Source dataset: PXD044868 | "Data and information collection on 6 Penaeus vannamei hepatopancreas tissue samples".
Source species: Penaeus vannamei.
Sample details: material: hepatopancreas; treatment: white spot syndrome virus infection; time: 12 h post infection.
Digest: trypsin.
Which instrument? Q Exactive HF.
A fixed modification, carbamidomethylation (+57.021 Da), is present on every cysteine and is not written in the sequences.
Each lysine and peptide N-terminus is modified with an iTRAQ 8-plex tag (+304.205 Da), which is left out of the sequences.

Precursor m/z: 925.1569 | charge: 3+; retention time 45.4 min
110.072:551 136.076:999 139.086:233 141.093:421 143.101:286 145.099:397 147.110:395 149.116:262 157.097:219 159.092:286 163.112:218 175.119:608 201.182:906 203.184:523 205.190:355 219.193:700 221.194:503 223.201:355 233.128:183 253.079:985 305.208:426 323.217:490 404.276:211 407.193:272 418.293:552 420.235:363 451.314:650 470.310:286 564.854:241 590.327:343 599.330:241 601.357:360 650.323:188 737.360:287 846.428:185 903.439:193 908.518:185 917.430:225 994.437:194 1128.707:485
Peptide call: DTESPCYFLEVPKEPVVR - fairly high
Chemical formula: C111[13C]14H197N29[15N]2O37S
Precursor error: -4.6 ppm
Intensity explained: 23%
Cleavages seen: 7 of 17
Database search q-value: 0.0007
Neutral mass: 2772.449 Da
Fragment assignments:
- 175.12: y1
- 470.31: y4
- 1128.71: y7
- 564.85: y7^2+
- 420.24: b1
- 650.32: b3
- 737.36: b4
- 994.44: b6
- 136.08: imm Y